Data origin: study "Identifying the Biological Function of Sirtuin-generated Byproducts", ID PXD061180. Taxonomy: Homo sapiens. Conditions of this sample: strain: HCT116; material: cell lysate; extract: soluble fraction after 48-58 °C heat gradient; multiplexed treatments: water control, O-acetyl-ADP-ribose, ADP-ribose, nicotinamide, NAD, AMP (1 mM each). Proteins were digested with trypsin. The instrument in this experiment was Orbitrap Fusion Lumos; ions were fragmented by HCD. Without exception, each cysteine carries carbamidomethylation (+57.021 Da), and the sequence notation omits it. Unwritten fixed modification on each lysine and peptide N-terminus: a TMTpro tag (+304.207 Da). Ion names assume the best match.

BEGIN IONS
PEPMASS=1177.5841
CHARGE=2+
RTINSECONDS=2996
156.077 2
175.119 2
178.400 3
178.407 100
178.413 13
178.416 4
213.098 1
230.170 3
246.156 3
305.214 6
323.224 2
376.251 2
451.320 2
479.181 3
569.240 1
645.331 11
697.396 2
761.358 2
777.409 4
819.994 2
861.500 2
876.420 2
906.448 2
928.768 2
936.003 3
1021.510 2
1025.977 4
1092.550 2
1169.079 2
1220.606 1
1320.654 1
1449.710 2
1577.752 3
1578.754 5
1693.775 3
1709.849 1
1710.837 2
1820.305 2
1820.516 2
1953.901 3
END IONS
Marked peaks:
175.119 → y1 +R
246.156 → y2 +A
645.331 → y6
1320.654 → y12
1577.752 → y14 +EQ
777.409 → b4
906.448 → b5 +E
1169.079 → prec-17^2
305.214 → intact tag
1578.754 → y14 13C
Candidates, best first: {"PPYDEQTQAFIDAAQEAR": 0.90}
Explained intensity: 18%
Cleavages seen: 6 of 17
From protein: Glucosidase 2 subunit beta (PRKCSH, P14314)
Protein positions: 357-374
Protein's organism: Homo sapiens
Precursor neutral mass: 2353.154 Da
Cleavage: one end was not made by the enzyme
Residues the ladder does not order: P1-D4, T7-D12, A13-E16